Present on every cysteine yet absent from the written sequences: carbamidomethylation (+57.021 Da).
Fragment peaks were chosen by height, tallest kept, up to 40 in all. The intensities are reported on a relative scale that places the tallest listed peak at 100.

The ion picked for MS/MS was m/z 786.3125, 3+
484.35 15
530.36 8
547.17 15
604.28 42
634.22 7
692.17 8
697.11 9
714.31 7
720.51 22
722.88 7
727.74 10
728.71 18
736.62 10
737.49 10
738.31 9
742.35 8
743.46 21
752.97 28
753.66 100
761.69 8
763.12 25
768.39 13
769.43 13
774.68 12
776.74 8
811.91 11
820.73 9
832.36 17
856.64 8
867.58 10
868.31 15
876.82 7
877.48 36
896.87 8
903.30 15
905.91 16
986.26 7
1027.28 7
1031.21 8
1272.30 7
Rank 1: S[Phospho]PDDDLGSSNWEAADLGNEER
How sure: 75%
Also possible: SPDDDLGSS[Phospho]NWEAADLGNEER, 10%
Localization is not certain.
Protein: Small acidic protein (Smap, Q9R0P4)
Residues: 17-37
Protein's organism: Mus musculus
Precursor neutral mass: 2355.916 Da
Ions assigned (first sequence): 547.17 y(4) | 604.28 y(5) | 692.17 b(12)(2+) | 714.31 b(14)-H3PO4(2+) | 727.74 b(13)(2+) | 753.66 parent-H3PO4(3+) | 811.91 b(15)-H2O(2+) | 820.73 b(15)(2+) | 832.36 y(7) | 868.31 b(16)-H2O(2+) | 877.48 b(16)(2+) | 896.87 b(17)-H2O(2+) | 903.30 y(8) | 905.91 b(17)(2+) | 1027.28 b(19)(2+)

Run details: The sample material stems from Mus musculus. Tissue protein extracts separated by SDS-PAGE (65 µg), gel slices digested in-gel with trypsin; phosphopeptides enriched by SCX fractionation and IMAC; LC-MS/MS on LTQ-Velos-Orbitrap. Conditions of this sample: run type: fraction series; material: testis; extract: phosphopeptides, SCX-IMAC enrichment; fraction: 3. The sample was digested using trypsin. Ion dissociation was performed by CID. Fragment masses are of low resolution, good to about 0.5 m/z.